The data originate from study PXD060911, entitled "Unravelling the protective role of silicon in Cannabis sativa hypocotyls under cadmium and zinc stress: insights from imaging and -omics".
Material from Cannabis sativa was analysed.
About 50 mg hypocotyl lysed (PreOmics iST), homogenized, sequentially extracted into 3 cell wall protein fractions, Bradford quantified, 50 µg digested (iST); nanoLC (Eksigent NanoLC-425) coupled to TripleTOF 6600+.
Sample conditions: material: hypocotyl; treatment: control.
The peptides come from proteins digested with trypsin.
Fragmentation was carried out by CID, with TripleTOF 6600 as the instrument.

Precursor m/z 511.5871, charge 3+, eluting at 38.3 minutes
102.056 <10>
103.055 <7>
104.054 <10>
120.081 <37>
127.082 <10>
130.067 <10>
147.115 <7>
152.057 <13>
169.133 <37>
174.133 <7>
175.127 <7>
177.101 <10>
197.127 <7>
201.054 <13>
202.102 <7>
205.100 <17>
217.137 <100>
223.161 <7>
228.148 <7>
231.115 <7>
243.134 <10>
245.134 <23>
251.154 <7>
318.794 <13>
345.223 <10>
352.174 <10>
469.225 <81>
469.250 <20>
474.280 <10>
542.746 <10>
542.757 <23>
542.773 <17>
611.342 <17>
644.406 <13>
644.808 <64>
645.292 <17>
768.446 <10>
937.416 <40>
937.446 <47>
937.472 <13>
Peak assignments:
217.14  a2
469.23  y8++
644.81  y11++
937.45  y8
120.08  imm F
245.13  b2
542.76  y9++
205.10  internal-GF
611.34  y5
102.06  imm E
104.05  imm M
177.10  internal-GF-CO
345.22  y3
474.28  y4
228.15  y2-H2O
First choice: LMGFFPNDHEVAR (prob. 0.99)
Molecular formula: C69H101N19O19S
Calculated monoisotopic mass: 1531.7242 Da
Error: +10.0 ppm
Cleavages seen: 6 of 12
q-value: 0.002
Protein: NADH-ubiquinone oxidoreductase 21kDa subunit N-terminal domain-containing protein (G4B88_010579, A0A7J6G894)
Residues: 85-97
Precursor neutral mass: 1531.739 Da